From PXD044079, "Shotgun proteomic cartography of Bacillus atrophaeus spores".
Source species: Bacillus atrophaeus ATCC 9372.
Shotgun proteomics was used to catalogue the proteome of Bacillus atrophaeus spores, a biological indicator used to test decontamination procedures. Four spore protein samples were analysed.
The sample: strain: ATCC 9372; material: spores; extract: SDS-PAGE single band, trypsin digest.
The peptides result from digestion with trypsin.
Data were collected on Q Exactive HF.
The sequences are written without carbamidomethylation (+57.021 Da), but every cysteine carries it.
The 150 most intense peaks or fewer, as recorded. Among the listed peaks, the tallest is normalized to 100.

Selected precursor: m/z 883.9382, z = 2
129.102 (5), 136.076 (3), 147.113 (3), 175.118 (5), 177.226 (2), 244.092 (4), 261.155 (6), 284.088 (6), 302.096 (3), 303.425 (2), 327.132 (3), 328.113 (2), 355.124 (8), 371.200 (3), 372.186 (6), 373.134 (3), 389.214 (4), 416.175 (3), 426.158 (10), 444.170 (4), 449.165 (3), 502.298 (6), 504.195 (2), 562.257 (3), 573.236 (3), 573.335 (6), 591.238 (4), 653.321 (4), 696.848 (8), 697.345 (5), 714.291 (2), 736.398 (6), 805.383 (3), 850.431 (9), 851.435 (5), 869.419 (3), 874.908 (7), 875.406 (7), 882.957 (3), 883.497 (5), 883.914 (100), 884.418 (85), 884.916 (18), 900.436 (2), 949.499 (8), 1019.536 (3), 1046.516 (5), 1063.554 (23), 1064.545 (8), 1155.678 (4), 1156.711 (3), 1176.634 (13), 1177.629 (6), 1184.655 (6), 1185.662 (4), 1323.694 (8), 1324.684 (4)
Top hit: EGDAAFINVNYAIQNK
Probability correct: 99%
PTMs: none | Molecular formula: C78H119N21O26 | Calculated mass: 1765.8635 Da | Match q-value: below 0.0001 | Source protein: Lipoprotein (BATR1942_14285, A0ABN3ZES5) | Residues: 194-209 | Residues whose order the peaks leave open: E1-D3
Matched peaks: 129.102: y1-H2O; 136.076: imm Y; 147.113: y1; 244.092: GDA internal; 261.155: y2; 284.088: b3-H2O; 302.096: b3; 355.124: b4-H2O; 371.200: y3-H2O; 372.186: y3-NH3; 373.134: b4; 389.214: y3; 416.175: a5; 426.158: b5-H2O; 444.170: b5; 502.298: y4; 573.236: b6-H2O; 573.335: y5; 591.238: b6; 736.398: y6; 850.431: y7; 851.435: y7 iso1; 949.499: y8; 1046.516: y9-NH3; 1063.554: y9; 1176.634: y10; 1177.629: y10 iso1; 1323.694: y11